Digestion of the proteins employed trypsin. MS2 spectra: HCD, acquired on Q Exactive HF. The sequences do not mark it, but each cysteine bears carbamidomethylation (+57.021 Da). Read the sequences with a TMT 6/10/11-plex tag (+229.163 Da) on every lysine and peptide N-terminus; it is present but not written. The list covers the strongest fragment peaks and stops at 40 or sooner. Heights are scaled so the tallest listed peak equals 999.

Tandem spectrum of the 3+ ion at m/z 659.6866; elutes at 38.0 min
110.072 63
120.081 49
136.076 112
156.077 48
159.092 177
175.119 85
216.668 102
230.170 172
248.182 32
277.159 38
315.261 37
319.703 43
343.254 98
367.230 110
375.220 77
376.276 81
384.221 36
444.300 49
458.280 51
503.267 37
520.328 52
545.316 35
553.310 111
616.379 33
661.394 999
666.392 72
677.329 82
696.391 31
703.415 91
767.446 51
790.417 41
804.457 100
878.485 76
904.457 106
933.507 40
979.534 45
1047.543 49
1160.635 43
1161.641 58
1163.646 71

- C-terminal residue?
  R, arginine.

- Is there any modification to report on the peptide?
  No, there is none to report.

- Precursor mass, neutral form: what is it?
  Taking the proton mass 1.00728 off the m/z and then multiplying by 3 gives 1976.038 Da.

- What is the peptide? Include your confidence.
  HWITYNETSSQLLR
Assignment confidence: 0.99

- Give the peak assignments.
  175.119 -> y1, 616.379 -> y5, 703.415 -> y6, 804.457 -> y7, 933.507 -> y8, 1047.543 -> y9, 367.230 -> b1, 553.310 -> b2, 277.159 -> b2++, 666.392 -> b3, 767.446 -> b4, 384.221 -> b4++, 375.220 -> b4-H2O++, 110.072 -> imm H, 136.076 -> imm Y, 159.092 -> imm W, 230.170 -> whole tag

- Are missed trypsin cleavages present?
  None were missed.

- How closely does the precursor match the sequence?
  The computed m/z is 659.6846; the error is therefore +3.1 ppm.

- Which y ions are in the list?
  y1, y5, y6, y7, y8 and y9.